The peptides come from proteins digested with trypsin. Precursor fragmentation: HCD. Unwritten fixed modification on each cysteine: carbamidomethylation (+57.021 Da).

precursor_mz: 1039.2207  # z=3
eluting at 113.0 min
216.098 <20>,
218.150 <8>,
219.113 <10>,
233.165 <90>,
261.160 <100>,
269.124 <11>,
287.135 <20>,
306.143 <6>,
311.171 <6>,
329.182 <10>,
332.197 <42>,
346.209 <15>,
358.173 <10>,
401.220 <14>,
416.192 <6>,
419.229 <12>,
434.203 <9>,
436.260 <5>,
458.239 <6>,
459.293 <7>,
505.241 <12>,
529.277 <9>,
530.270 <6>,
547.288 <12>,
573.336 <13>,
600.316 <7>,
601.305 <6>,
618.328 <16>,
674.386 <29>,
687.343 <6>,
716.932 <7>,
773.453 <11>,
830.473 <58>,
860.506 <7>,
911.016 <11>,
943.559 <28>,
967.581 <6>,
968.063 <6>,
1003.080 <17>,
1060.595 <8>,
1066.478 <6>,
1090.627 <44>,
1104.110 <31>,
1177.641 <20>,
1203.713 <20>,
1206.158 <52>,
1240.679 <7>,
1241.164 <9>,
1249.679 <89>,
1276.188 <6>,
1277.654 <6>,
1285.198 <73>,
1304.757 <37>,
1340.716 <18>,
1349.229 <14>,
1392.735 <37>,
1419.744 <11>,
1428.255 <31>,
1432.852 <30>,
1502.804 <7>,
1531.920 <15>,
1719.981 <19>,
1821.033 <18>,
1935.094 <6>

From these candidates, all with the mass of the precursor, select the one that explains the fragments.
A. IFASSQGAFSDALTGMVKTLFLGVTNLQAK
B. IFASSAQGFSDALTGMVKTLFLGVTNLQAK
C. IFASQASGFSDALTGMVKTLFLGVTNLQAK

Result: C, IFASQASGFSDALTGMVKTLFLGVTNLQAK. Matched b and y ions per candidate: 28 for A, 29 for B and 32 for C.

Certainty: 99%
Peak labels: 216.098: int SQ, 218.150: y2+, 219.113: int FA, 233.165: a2+, 261.160: b2+, 269.124: int ASQ-H2O, 287.135: int ASQ, 306.143: int FAS, 329.182: y3-NH3+, 332.197: b3+, 346.209: y3+, 358.173: int ASQA, 401.220: b4-H2O+, 419.229: b4+, 434.203: int FASQ, 459.293: y4+, 529.277: b5-H2O+, 547.288: b5+, 573.336: y5+, 600.316: b6-H2O+, 601.305: b6-NH3+, 618.328: b6+, 674.386: y6+, 687.343: b7-H2O+, 716.932: y13++, 773.453: y7+, 830.473: y8+, 911.016: y17++, 943.559: y9+, 1003.080: y19++, 1060.595: y20++, 1090.627: y10+, 1104.110: y21++, 1177.641: y22++, 1203.713: y11+, 1206.158: y23++, 1240.679: y24-H2O++, 1241.164: y24-NH3++, 1249.679: y24++, 1276.188: y25-H2O++, 1285.198: y25++, 1304.757: y12+, 1340.716: y26-NH3++, 1349.229: y26++, 1392.735: y27++, 1419.744: y28-NH3++, 1428.255: y28++, 1432.852: y13+, 1531.920: y14+, 1719.981: y16+, 1821.033: y17+